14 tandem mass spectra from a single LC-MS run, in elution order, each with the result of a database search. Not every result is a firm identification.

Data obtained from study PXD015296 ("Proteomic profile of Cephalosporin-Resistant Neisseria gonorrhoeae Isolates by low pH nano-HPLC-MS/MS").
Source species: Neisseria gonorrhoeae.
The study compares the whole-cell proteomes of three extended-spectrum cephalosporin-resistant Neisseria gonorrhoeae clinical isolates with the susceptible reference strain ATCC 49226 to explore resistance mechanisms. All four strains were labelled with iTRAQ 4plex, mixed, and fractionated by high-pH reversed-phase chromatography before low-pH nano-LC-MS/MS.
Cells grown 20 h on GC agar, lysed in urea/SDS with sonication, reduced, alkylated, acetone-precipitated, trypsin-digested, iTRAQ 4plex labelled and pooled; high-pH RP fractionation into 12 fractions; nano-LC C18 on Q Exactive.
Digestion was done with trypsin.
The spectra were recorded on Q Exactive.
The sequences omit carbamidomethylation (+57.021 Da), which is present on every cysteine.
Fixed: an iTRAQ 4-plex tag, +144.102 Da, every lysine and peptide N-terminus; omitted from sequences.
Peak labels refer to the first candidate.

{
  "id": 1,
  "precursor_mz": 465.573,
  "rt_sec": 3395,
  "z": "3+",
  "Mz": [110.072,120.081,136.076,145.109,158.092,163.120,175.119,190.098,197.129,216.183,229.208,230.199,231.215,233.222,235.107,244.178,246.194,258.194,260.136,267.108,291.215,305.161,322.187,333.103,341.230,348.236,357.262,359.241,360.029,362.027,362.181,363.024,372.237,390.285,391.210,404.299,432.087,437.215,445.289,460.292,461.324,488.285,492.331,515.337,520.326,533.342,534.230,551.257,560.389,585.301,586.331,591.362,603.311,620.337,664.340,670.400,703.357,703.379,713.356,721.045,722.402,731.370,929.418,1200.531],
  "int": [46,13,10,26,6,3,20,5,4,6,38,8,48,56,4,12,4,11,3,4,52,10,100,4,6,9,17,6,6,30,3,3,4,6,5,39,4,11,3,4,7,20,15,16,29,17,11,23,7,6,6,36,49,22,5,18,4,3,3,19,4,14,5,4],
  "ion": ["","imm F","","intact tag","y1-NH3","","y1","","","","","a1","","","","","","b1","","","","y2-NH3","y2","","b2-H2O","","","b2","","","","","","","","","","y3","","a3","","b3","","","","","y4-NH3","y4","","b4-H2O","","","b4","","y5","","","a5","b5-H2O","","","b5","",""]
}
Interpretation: LTEDQLNN(deam)FR
Assignment confidence: near certain, 99%
Calculated monoisotopic mass: 1393.6959 Da
Measured neutral mass: 1393.697 Da

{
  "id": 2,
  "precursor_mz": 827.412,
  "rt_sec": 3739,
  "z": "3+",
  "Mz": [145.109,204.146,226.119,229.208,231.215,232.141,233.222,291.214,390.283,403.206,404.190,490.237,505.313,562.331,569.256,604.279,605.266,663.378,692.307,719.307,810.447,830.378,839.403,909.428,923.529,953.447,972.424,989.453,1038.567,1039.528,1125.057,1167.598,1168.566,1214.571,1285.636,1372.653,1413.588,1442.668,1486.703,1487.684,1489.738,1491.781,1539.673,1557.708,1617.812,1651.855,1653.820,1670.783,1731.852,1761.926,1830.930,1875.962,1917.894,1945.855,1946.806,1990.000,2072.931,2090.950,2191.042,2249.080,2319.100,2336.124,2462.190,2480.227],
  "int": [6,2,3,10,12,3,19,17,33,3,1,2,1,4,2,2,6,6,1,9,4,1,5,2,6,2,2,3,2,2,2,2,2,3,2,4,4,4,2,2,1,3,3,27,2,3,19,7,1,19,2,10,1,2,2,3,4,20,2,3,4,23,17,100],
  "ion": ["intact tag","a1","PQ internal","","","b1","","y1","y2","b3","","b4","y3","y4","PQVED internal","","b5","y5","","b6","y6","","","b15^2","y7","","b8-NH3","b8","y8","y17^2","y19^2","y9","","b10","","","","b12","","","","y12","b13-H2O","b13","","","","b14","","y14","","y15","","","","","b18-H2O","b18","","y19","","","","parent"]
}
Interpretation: SGNSN(deam)NNRPQVEDLFTGDVK
Assignment confidence: likely, 65%
Competing matches: SGNSNN(deam)NRPQVEDLFTGDVK (long shot, 35%)
The fragments leave the site open.
Measured neutral mass: 2479.214 Da

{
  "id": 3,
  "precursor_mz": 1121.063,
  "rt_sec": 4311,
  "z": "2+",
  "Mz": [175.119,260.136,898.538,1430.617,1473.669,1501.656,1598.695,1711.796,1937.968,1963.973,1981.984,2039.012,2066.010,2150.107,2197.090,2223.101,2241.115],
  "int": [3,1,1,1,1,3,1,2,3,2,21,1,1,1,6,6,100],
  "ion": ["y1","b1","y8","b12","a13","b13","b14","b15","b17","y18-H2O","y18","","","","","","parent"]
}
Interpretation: DVTTGETLCAESAPIILER with a sodium ion in place of a proton (+21.982 Da); the site is not settled
Assignment confidence: toss-up, 40%
Measured neutral mass: 2240.111 Da

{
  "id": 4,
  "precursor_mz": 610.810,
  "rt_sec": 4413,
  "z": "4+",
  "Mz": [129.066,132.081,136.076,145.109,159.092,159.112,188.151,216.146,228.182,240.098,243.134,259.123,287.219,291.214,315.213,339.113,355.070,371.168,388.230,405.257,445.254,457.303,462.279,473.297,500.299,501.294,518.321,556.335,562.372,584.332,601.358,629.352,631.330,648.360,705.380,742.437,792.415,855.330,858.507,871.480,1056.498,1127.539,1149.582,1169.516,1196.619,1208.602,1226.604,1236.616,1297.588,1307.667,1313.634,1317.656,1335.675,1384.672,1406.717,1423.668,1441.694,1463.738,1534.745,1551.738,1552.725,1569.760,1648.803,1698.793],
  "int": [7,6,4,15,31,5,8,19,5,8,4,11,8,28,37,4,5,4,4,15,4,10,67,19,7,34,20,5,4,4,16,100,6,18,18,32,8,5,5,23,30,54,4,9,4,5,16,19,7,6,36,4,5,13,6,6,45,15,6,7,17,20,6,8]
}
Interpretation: none found
Measured neutral mass: 2439.211 Da

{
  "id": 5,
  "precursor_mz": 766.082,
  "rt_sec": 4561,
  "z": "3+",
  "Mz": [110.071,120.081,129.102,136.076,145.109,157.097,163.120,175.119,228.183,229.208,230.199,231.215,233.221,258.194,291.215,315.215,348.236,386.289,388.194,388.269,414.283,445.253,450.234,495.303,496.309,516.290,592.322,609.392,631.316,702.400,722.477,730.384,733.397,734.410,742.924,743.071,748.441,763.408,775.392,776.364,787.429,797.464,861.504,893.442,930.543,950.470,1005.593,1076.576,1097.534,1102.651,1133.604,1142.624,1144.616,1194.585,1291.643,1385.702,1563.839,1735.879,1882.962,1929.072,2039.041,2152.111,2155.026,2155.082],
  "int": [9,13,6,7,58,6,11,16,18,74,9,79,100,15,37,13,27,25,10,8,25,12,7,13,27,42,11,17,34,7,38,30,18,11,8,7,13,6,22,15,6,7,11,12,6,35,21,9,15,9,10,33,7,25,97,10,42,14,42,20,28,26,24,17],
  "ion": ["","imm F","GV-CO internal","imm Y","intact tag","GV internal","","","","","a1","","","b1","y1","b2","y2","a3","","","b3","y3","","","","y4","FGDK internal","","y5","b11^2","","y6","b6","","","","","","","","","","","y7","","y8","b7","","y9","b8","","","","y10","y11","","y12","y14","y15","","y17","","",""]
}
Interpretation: IGVFGDKPPFGYVDAN(-nh3)GK
Assignment confidence: likely, 75%
Measured neutral mass: 2295.224 Da

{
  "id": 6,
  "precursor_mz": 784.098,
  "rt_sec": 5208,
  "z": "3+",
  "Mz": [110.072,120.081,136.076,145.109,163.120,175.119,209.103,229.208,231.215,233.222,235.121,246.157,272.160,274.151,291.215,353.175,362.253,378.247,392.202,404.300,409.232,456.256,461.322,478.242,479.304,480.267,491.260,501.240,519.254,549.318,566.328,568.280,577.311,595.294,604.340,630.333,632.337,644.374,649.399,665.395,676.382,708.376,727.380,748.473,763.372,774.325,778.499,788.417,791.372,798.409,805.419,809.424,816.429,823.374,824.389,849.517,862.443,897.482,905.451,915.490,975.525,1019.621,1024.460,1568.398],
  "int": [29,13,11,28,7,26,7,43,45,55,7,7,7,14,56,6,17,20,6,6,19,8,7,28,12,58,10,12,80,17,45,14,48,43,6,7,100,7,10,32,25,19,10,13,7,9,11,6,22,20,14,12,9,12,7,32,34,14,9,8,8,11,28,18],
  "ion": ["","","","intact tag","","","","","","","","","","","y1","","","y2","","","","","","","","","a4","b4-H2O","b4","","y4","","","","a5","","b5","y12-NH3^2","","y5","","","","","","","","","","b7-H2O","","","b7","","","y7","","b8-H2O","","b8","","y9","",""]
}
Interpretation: ASSEIPSVMN(deam)GLGIAIVSTSK
Assignment confidence: very likely, 90%
Calculated monoisotopic mass: 2349.2705 Da
Measured neutral mass: 2349.272 Da

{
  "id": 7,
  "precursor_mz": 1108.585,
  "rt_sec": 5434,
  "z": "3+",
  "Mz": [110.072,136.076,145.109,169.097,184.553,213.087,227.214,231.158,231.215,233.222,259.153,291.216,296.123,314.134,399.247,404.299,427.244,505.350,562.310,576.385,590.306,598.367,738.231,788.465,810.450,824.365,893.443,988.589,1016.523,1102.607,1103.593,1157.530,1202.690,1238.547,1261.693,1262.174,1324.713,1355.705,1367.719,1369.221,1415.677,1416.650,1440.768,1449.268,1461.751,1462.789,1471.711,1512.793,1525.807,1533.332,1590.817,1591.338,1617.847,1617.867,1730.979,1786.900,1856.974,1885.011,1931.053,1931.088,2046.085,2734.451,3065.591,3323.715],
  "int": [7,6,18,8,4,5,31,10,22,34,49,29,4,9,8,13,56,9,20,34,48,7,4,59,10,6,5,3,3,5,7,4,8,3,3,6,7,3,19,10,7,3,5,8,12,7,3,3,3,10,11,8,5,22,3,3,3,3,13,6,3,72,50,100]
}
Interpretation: unassigned
Measured neutral mass: 3322.733 Da

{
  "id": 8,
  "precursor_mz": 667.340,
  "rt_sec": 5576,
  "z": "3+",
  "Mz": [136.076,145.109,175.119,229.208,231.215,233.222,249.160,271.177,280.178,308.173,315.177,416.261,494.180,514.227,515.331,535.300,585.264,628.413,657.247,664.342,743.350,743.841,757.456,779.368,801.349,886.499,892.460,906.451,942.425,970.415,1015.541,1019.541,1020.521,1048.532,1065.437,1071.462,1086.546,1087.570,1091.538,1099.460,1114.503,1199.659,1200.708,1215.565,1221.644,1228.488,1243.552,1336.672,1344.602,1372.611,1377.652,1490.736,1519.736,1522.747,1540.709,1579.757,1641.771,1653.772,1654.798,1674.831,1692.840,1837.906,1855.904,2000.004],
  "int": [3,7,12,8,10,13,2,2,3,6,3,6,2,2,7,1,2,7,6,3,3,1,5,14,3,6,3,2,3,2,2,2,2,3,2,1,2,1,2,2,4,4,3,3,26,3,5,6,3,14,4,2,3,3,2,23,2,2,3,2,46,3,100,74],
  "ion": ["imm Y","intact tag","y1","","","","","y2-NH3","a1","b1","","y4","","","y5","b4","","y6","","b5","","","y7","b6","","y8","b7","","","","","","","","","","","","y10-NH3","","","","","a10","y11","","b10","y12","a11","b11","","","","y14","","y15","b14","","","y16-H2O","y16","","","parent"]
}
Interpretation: YLGGEDLAEEEIVGALR and a sodium ion in place of a proton (+21.982 Da), position not fixed by the fragments
Assignment confidence: very likely, 90%
Measured neutral mass: 1998.998 Da

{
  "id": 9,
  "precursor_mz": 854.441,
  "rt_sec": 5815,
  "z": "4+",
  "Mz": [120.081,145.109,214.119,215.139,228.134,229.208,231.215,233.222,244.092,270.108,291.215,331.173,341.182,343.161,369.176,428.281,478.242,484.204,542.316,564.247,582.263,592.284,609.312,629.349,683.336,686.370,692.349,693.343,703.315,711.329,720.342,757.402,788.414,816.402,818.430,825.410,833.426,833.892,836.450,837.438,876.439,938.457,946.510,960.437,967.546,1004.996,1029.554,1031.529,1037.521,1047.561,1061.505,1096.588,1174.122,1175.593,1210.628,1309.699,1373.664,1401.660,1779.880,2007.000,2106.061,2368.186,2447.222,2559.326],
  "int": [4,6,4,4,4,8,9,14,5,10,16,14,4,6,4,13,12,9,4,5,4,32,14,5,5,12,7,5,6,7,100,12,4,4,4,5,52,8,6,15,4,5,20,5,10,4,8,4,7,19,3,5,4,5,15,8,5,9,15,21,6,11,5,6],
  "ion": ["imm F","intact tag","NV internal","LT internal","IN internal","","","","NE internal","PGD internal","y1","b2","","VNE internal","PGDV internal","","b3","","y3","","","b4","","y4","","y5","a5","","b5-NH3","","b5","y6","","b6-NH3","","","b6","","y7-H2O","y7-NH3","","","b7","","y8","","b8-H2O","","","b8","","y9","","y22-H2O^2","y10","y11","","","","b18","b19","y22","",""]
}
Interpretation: ADFNQILTPGDVDGGIINVVNEIPAGSNHK + a sodium ion in place of a proton (+21.982 Da) (site open)
Assignment confidence: very likely, 90%
Measured neutral mass: 3413.735 Da

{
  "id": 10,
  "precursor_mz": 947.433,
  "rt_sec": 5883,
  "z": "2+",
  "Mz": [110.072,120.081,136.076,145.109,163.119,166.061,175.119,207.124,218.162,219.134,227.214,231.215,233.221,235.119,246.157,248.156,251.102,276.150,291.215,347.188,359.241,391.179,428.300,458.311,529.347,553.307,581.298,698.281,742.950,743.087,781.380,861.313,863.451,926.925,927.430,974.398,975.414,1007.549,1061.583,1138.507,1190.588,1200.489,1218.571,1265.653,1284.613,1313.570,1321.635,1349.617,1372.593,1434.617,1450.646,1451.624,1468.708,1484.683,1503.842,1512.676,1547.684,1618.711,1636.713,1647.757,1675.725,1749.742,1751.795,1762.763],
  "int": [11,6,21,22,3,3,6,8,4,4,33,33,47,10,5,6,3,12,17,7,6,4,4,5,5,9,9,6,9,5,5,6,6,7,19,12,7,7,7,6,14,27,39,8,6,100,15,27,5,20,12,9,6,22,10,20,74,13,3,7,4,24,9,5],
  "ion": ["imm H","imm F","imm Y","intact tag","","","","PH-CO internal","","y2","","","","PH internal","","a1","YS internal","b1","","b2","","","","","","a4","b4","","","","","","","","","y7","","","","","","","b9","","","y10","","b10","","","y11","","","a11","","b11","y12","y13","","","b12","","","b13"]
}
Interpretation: MAPHPLEFEMYYSL plus a sodium ion in place of a proton (+21.982 Da), site not determined
Assignment confidence: very likely, 90%
Measured neutral mass: 1892.851 Da

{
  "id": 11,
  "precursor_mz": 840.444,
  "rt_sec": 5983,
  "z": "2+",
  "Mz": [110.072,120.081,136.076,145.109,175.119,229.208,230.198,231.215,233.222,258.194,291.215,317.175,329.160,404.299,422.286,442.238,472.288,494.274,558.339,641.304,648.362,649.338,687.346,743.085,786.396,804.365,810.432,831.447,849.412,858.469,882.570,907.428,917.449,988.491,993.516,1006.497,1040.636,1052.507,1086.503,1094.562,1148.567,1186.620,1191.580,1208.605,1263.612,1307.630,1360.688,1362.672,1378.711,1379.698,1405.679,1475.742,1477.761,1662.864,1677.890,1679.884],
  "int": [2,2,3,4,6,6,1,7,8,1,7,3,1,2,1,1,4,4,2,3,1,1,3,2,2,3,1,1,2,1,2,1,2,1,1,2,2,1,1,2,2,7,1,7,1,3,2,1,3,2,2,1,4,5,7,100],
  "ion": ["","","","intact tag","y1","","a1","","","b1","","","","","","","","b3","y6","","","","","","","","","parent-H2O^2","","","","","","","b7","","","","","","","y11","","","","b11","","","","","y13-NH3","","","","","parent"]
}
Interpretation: IVDWLAEEAGGVVR with a sodium ion in place of a proton (+21.982 Da); the site is not settled
Assignment confidence: toss-up, 40%
Measured neutral mass: 1678.873 Da

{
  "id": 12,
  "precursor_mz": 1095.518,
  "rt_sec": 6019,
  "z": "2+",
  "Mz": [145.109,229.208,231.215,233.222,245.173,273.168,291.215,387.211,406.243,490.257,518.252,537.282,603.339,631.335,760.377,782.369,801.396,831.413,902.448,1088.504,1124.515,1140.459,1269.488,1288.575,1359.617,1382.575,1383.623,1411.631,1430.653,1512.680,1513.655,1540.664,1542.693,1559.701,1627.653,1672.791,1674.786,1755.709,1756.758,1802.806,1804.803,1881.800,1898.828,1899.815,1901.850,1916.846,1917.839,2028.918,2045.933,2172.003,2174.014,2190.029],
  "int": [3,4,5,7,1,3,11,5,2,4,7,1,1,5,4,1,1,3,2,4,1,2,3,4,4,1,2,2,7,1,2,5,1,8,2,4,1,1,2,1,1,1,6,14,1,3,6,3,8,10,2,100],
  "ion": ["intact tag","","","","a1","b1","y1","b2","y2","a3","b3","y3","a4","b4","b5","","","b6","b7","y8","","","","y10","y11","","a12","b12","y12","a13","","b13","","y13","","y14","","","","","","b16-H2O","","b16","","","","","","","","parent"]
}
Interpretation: QNMIEAAAEASEELMDK, carrying a sodium ion in place of a proton (+21.982 Da) at an undetermined site
Assignment confidence: very likely, 90%
Measured neutral mass: 2189.021 Da

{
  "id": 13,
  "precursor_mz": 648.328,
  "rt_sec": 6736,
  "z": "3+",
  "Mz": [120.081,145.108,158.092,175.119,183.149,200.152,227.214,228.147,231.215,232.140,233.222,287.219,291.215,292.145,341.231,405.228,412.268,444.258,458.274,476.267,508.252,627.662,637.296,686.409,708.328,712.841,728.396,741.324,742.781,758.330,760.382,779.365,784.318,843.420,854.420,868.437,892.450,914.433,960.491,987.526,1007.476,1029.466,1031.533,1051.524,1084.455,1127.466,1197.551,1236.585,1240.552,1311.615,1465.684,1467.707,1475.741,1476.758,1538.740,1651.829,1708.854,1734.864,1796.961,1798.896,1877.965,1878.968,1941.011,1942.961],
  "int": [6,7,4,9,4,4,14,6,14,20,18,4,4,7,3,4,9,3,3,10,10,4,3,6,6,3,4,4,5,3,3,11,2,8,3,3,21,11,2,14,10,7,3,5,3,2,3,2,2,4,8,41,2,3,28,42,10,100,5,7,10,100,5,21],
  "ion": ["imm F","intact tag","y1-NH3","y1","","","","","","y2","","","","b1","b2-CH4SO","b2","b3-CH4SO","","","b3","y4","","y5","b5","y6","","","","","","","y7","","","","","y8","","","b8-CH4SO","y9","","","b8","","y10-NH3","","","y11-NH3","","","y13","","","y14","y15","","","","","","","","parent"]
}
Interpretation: M(ox)IAPILDDIAAEFEGR + a sodium ion in place of a proton (+21.982 Da) (site open)
Assignment confidence: very likely, 90%
Measured neutral mass: 1941.962 Da

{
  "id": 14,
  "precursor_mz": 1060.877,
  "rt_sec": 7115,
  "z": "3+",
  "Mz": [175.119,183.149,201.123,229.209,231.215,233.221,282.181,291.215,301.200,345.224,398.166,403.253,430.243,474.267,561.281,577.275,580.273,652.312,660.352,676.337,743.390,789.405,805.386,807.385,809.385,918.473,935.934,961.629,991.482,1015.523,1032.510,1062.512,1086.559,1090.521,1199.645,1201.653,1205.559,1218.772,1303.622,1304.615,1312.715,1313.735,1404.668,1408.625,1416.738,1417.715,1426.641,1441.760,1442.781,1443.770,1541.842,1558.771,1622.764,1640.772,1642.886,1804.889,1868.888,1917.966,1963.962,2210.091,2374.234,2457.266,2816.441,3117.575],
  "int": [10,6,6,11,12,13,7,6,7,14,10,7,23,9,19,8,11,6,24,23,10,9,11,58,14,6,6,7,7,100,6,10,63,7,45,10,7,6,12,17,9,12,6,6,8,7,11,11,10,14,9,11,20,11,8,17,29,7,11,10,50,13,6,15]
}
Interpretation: unassigned
Measured neutral mass: 3179.609 Da